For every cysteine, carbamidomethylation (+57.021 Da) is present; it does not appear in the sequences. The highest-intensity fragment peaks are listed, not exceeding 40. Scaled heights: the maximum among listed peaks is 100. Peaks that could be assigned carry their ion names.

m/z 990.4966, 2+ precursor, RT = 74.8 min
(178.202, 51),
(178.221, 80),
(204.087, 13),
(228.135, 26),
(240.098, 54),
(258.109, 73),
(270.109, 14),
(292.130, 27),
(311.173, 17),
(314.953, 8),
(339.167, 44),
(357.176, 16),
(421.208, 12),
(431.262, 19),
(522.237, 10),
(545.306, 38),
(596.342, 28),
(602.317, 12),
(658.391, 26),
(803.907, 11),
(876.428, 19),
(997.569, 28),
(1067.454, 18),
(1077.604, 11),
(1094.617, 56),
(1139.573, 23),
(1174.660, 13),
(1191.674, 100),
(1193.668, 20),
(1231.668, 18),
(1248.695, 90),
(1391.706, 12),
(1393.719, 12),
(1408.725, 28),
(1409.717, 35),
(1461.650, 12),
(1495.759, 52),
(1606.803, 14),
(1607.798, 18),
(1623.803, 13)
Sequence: not identified

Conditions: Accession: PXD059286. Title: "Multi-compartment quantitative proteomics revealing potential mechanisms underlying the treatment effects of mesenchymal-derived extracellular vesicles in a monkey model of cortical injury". Taxon: Macaca mulatta. Experimental condition: material: depleted plasma; health: cortical injury of primary motor cortex; time: 14 days after injury (before second infusion). Digestion protease: trypsin. Acquisition: HCD on Orbitrap Fusion Lumos.